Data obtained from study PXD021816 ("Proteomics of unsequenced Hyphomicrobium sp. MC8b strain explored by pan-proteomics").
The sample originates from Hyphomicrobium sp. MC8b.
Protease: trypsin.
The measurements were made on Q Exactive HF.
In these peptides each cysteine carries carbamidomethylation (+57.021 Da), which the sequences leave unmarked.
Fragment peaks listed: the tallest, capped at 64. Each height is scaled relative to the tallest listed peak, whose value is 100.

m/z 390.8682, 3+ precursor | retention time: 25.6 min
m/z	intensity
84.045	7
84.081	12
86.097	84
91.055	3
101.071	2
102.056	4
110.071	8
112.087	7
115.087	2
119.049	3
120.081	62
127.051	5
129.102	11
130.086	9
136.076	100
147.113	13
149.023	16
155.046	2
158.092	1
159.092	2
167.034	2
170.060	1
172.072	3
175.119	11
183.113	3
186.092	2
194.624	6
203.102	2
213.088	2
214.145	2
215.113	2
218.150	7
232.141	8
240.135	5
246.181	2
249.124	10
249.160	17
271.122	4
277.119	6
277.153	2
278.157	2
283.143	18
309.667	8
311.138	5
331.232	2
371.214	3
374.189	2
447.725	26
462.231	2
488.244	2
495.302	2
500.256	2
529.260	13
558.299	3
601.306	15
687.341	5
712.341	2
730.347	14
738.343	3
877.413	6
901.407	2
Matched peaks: {"y1": 175.119, "y2": 232.141, "y3++": 194.624, "y5++": 309.667, "y6++": 374.189, "y7++": 447.725, "y8++": 529.260, "b2": 277.153, "y1-NH3": 158.092, "y2-NH3": 215.113, "y3-NH3": 371.214, "y4-NH3": 500.256, "y5-NH3": 601.306, "y6-NH3": 730.347, "y7-NH3": 877.413, "a2": 249.160, "internal-FE-CO": 249.124, "internal-FE": 277.119, "internal-YF-CO": 283.143, "internal-YF": 311.138, "immonium E-H2O": 84.045, "immonium L/I": 86.097, "immonium E": 102.056, "immonium R-NH3": 112.087, "immonium F": 120.081, "immonium Y": 136.076}
Candidate: IYFETERGR
Match probability: 0.99
Modified residues: none
Calculated mass: 1169.5829 Da
Protein: Cold-shock DNA-binding protein family (SAMN04488557_2673, A0A1I7NPY7)
Position in protein: 48-56
Measured neutral mass: 1169.583 Da